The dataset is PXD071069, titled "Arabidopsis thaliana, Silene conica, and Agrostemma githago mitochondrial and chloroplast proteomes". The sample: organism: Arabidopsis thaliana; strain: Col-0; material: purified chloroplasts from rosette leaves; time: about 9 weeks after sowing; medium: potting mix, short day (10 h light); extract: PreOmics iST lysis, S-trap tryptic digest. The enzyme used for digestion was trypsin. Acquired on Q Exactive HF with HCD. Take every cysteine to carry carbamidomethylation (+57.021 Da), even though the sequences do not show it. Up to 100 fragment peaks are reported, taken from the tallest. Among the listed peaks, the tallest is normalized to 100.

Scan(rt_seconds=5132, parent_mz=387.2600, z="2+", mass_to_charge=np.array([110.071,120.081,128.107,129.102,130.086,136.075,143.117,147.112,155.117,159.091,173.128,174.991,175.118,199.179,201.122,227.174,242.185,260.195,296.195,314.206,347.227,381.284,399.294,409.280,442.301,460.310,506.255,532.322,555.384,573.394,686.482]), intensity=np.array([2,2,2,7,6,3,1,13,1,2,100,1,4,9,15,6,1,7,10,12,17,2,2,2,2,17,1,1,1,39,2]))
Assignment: SIIISLK
Estimated probability: 20%
Next best: SLLLSLK - 20%; SLLISIK - 20%; SLLLSIK - 20%
The sequence fits with Ile and with Leu.
Precursor neutral mass: 772.505 Da
Assignments for the first candidate: 147.112 [y1], 260.195 [y2], 347.227 [y3], 460.310 [y4], 573.394 [y5], 686.482 [y6], 201.122 [b2], 314.206 [b3], 129.102 [y1-18], 130.086 [y1-17], 242.185 [y2-18], 442.301 [y4-18], 555.384 [y5-18], 296.195 [b3-18], 409.280 [b4-18], 173.128 [a2], 199.179 [int. II-28], 227.174 [int. II]